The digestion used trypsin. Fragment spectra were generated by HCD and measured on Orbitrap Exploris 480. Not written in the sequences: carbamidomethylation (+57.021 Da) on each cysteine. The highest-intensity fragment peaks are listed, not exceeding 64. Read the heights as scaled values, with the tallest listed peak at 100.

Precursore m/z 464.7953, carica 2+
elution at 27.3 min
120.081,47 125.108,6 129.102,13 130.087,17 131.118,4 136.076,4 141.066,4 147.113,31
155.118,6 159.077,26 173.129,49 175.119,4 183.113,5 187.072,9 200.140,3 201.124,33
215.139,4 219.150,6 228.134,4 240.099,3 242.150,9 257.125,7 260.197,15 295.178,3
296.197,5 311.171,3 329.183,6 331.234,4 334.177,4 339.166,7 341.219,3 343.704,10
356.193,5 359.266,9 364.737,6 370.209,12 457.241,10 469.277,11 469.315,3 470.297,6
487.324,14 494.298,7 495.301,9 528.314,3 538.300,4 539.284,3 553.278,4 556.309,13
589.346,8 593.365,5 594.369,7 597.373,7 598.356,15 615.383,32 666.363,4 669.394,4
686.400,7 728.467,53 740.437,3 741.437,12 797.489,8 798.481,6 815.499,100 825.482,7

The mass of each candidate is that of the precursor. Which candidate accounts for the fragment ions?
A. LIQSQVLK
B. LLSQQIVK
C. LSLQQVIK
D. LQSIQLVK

C. b and y ions matched in the spectrum: 6 for A, 5 for B, 10 for C and 6 for D.

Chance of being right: 99%
Labelled peaks: 129.102 = y1-H2O | 130.087 = y1-NH3 | 147.113 = y1 | 173.129 = a2 | 183.113 = b2-H2O | 200.140 = int(QV-CO) | 201.124 = b2 | 228.134 = int(QV) | 242.150 = int(LQ) | 257.125 = int(QQ) | 260.197 = y2 | 296.197 = b3-H2O | 311.171 = int(SLQ-H2O) | 329.183 = int(SLQ) | 341.219 = int(QVI) | 356.193 = int(QQV) | 359.266 = y3 | 364.737 = y6²⁺ | 370.209 = int(LQQ) | 457.241 = int(SLQQ) | 469.277 = int(LQQV) | 469.315 = y4-H2O | 470.297 = y4-NH3 | 487.324 = y4 | 598.356 = y5-NH3 | 615.383 = y5 | 669.394 = b6 | 728.467 = y6 | 797.489 = y7-H2O | 815.499 = y7
Another precursor seems to contribute: DAFVYAIK, charge 2, m/z 463.75; its peaks: 187.072 = b2 | 331.234 = y3 | 494.298 = y4 | 593.365 = y5 | 740.437 = y6